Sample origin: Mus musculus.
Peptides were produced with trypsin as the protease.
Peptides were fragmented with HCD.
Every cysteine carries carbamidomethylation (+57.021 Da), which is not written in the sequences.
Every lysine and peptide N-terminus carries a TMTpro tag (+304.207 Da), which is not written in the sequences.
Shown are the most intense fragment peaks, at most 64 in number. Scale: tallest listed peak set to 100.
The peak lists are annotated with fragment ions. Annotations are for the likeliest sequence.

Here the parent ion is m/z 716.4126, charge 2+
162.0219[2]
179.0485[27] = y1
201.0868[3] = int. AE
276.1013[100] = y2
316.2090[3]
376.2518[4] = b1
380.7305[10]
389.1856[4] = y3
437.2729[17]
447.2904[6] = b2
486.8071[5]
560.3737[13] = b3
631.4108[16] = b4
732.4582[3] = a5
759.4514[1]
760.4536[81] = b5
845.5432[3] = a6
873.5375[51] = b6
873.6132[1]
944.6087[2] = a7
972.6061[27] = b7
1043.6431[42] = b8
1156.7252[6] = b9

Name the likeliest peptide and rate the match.
AALAELVALPC
Chance of being right: 0.99
Not ruled out: none